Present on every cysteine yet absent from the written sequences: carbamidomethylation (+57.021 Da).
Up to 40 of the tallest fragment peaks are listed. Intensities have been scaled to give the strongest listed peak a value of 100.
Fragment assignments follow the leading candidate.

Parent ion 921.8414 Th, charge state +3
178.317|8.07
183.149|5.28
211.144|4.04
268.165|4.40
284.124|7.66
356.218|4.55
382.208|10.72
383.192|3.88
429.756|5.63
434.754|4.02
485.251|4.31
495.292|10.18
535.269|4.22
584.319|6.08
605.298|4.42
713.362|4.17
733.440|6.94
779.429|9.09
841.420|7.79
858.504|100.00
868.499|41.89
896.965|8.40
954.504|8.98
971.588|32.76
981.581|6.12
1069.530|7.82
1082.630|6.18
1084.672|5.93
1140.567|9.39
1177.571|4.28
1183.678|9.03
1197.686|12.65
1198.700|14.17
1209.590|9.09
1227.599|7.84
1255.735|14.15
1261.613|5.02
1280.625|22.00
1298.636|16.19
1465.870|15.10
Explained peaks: 858.50 -> y(8), 429.76 -> y(8)^2+, 971.59 -> y(9) +L, 1084.67 -> y(10) +L, 1255.74 -> y(12) +GN, 1465.87 -> y(14) +PL, 733.44 -> y(14)^2+, 485.25 -> b(4), 584.32 -> b(5) +V, 713.36 -> b(6) +E, 841.42 -> b(7) +Q, 954.50 -> b(8) +L, 1069.53 -> b(9) +D, 535.27 -> b(9)^2+, 1140.57 -> b(10) +A, 1227.60 -> b(11) +S, 1298.64 -> b(12) +A, 896.97 -> b(17)^2+, 1209.59 -> b(11)-18, 605.30 -> b(11)-18^2+, 1280.63 -> b(12)-18, 183.15 -> PL-28 internal, 211.14 -> PL internal, 268.17 -> PLG internal, 382.21 -> PLGN internal, 495.29 -> PLGNL internal
Proposed peptides:
  AYLHVEQLDASAPLGNLLPTSATLLR [0.99]
PTMs: none | Chemical formula: C124H203N33O38 | Calculated monoisotopic mass: 2762.4967 Da | Precursor mass error: +2.1 ppm | Share of listed intensity explained: 71% | Precursor neutral mass: 2762.502 Da

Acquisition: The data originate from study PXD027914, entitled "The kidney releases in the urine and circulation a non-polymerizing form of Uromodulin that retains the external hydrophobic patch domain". Sample details: organism: Homo sapiens; method: Orbitrap Fusion Lumos, trypsin digest, EThcD. The digestion used trypsin. Note that fragmentation was by HCD.